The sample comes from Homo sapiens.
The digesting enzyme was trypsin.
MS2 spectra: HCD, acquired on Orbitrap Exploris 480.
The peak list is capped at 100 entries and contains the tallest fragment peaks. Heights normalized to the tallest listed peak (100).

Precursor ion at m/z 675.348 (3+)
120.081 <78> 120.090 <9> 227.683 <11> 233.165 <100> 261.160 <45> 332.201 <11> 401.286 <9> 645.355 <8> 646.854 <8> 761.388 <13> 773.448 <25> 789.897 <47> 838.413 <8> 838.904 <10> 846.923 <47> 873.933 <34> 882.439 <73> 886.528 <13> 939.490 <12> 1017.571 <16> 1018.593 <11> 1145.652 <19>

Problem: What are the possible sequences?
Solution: FLANGGDGFQMIKDELLR
Certainty: 0.99

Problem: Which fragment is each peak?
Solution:
233.17 a2
120.08 imm. F
882.44 y16 2+
846.92 y15 2+
789.90 y14 2+
261.16 b2
873.93 y16-NH3 2+
773.45 y6
1017.57 y8
886.53 y7
761.39 y13 2+
332.20 b3
401.29 y3
838.41 y15-NH3 2+
645.36 y5
646.85 y10 2+

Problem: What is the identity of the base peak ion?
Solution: m/z 233.165 is labelled a2, which refers to the first 2 residues (FL), charge 1+, minus CO.

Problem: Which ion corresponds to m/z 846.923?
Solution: The ion at m/z 846.923 is y15 2+, corresponding to the last 15 residues (NGGDGFQMIKDELLR), charge 2+.

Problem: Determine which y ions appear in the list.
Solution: y3, y5, y6, y7, y8, y10, y13, y14, y15 and y16.

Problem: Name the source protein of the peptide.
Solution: 5'-nucleotidase (NT5E, P21589), residues 500 to 517.